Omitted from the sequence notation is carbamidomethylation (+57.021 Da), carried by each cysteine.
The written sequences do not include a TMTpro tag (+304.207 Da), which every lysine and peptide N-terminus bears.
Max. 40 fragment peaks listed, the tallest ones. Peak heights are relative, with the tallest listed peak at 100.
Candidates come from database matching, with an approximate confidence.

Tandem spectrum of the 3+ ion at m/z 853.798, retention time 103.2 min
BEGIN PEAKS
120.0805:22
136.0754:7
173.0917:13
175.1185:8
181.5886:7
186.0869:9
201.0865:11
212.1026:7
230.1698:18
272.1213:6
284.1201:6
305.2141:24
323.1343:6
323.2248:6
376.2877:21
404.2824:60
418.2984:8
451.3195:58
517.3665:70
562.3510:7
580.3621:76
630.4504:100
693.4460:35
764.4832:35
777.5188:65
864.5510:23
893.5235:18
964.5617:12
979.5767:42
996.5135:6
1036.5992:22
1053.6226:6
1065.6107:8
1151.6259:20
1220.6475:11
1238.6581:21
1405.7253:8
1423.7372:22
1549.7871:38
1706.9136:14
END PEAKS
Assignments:
immonium F	120.0805
int(AT)	173.0917
int(QG)	186.0869
int(AE)	201.0865
int(AEA)	272.1213
whole tag	305.2141
a1	376.2877
b1	404.2824
y1	451.3195
b2	517.3665
y2-H2O	562.3510
y2	580.3621
b3	630.4504
y3	693.4460
y4	764.4832
b4	777.5188
b5	864.5510
y5	893.5235
y6	964.5617
b6	979.5767
b7	1036.5992
y7	1065.6107
b8	1151.6259
b9-H2O	1220.6475
b9	1238.6581
b11-H2O	1405.7253
b11	1423.7372
Candidates:
- VLLFSDGN[Deamidated]SQGATAEAIEK, probability 99%
Modified residues: deamidation on N8; Theoretical neutral mass: 2558.3725 Da; Explained intensity: 85%; Bonds covered: 17 of 18; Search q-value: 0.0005; Protein: Collagen alpha-1(VI) chain (Col6a1, Q04857); Residues: 936-954; Organism: Mus musculus

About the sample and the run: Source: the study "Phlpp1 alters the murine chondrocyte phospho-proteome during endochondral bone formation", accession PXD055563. The sample was obtained from Mus musculus. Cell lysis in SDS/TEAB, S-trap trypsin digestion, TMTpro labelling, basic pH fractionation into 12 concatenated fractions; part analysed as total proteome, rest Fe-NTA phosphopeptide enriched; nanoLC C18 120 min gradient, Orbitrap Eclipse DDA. Experimental condition: material: chondrocytes; extract: total protein (unenriched); fraction: 07. Proteolysis was carried out with trypsin.